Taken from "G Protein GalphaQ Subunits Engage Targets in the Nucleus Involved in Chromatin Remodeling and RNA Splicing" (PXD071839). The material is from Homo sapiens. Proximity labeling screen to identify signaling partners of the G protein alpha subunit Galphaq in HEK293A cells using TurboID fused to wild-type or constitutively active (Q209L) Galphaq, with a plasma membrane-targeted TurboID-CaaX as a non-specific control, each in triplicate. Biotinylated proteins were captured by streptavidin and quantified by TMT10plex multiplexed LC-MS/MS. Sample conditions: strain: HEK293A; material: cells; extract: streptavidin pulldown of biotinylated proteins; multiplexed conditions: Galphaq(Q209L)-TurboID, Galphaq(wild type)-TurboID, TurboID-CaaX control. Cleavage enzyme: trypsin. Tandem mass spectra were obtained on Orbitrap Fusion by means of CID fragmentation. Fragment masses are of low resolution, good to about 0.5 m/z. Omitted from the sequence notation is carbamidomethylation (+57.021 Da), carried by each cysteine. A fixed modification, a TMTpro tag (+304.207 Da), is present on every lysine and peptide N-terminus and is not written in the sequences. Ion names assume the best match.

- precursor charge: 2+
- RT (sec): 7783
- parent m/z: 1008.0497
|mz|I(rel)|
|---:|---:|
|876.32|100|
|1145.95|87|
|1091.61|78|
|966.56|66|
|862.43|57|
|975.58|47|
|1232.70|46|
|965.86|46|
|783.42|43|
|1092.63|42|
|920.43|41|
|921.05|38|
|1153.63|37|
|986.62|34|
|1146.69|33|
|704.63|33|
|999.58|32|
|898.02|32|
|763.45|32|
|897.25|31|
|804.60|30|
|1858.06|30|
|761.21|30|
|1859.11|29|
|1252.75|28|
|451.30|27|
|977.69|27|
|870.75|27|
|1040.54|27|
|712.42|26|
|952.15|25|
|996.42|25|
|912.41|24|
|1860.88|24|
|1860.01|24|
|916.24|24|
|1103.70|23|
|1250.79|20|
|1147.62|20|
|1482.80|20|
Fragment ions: 451.30 = y1 | 712.42 = y3 | 763.45 = b4 | 783.42 = y4 | 862.43 = b5 | 912.41 = y5 | 975.58 = b6 | 1040.54 = y6 | 1103.70 = b7 | 1153.63 = y7 | 1232.70 = b8 | 1252.75 = y8 | 1482.80 = y10
Candidate: EVTEVLQEATCK
Posterior probability: 99%
Also possible: none in contention
PTMs: only the fixed ones; Calculated mass: 2014.0902 Da; Intensity explained: 30%; Cleavages seen: 8 of 11; Protein match: Centrosome-associated protein 350 (CEP350, Q5VT06); Position in protein: 1422-1433; Protein's organism: Homo sapiens; Observed mass: 2014.085 Da